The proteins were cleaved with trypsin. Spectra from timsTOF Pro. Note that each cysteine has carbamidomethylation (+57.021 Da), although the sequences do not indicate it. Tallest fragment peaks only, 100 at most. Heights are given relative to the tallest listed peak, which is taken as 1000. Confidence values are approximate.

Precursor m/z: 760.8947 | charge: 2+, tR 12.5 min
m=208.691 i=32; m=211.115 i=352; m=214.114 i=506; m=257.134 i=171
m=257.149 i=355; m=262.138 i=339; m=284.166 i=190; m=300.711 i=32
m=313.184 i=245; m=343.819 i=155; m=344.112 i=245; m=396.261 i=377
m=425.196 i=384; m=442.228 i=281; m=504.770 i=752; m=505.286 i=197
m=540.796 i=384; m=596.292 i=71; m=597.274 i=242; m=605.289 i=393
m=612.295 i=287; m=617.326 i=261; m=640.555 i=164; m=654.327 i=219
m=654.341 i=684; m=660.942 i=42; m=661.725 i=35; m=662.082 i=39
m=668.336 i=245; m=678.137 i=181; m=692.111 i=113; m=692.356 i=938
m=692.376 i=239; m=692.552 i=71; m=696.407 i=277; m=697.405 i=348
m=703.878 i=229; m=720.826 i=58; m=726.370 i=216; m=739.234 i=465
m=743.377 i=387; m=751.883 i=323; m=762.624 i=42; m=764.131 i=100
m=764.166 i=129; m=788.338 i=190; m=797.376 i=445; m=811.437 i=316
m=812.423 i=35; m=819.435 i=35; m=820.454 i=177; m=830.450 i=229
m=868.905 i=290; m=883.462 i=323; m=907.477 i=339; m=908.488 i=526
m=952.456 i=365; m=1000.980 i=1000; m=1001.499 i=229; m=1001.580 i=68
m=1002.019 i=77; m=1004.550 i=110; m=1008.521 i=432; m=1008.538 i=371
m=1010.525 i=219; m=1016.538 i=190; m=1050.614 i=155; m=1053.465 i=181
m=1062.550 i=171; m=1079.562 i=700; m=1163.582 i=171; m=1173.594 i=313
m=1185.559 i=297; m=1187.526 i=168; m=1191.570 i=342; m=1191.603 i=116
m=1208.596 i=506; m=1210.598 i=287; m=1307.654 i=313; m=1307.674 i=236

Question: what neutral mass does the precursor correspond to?
Subtract 1.00728 from the m/z and multiply the result by 2: 1519.775 Da.

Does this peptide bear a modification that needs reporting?
Negative.

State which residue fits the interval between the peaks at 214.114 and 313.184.
Gap of 99.070 observed, consistent with residue mass 99.068 for valine (V).

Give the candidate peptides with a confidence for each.
NVVEATSKPGLYDK (firm)

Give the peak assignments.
{"692.356": "y6", "504.770": "y9 2+", "1079.562": "y10", "654.341": "y12 2+", "908.488": "b9-H2O", "214.114": "b2", "1208.596": "y11", "425.196": "y3", "396.261": "KPGL internal", "1008.538": "y9", "262.138": "y2", "907.477": "y8", "751.883": "precursor-H2O 2+", "811.437": "b8-H2O", "442.228": "b4", "313.184": "b3", "597.274": "b6-NH3", "1307.674": "y12", "703.878": "y13 2+", "820.454": "y7", "1062.550": "y10-NH3", "1191.603": "y11-NH3", "596.292": "b6-H2O", "812.423": "b8-NH3"}

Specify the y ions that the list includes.
y2, y3, y6, y7, y8, y9, y10, y11, y12 and y13.

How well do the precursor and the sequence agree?
Calculated m/z 760.9014 implies an error of -8.8 ppm.